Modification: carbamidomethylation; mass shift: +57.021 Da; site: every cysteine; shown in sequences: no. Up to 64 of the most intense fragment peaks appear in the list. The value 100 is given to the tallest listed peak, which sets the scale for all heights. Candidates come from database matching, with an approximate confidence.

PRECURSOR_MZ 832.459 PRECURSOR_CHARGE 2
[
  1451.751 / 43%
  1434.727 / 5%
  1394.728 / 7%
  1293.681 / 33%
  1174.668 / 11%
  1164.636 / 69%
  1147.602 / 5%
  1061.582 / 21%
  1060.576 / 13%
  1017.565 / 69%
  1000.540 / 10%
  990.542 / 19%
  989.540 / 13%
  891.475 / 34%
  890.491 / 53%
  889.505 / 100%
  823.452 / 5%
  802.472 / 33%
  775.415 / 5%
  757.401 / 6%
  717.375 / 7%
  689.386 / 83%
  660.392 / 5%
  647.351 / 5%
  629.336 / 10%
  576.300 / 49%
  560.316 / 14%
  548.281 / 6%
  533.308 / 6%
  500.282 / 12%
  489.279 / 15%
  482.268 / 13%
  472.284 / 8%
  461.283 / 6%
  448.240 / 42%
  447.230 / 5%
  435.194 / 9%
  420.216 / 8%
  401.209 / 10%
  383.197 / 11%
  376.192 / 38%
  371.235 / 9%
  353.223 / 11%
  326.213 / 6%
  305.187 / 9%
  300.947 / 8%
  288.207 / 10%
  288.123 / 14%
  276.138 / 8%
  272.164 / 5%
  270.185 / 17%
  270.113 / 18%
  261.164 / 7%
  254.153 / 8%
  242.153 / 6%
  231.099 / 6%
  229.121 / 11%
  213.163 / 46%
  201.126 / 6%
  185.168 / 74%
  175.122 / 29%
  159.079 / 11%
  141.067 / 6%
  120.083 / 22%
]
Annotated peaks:
175.122 → y1
288.207 → y2
448.240 → y3
576.300 → y4
689.386 → y5
802.472 → y6
889.505 → y7
1017.565 → y8
1164.636 → y9
1293.681 → y10
1394.728 → y11
1451.751 → y12
213.163 → b2
270.185 → b3
371.235 → b4
647.351 → b6
775.415 → b7
1000.540 → y8-NH3
500.282 → y8-H2O(2+)
1147.602 → y9-NH3
1434.727 → y12-NH3
717.375 → y12-H2O(2+)
353.223 → b4-H2O
482.268 → b5-H2O
629.336 → b6-H2O
757.401 → b7-H2O
185.168 → a2
823.452 → precursor-H2O(2+)
141.067 → int GT-H2O
159.079 → int GT
201.126 → int SI
231.099 → int TE
242.153 → int LQ
254.153 → int LGT-H2O
270.113 → int GTE-H2O
272.164 → int LGT
276.138 → int FQ
288.123 → int GTE
401.209 → int LGTE
435.194 → int GTEF
120.083 → imm F
Candidate sequences: {"VLGTEFQSILQCIR": 0.99}
Modified residues: only the fixed ones
Molecular formula: C73H122N20O22S
Intensity explained: 74%
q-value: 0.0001
Protein: Component of an iron-sulfur oxidase (lutB, A0A1D2KNF7)
Species: Brochothrix thermosphacta
Neutral mass: 1662.903 Da
Order not fixed by the main ion series: V1-L2
Likely interfering peptide: IDFLLAVGGGSVIDGTK, charge 2, m/z 831.47; its peaks: b2 229.121, y3 305.187, b3 376.192, y4 420.216, b4 489.279, y11 989.540, y12 1060.576

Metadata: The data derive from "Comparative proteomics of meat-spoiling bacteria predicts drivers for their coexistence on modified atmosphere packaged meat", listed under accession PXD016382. Sample details: material: bacterial cells; medium: meat simulation medium; time: exponential growth phase. Digestion protease: trypsin. Instrument and fragmentation method: Q Exactive HF-X, HCD.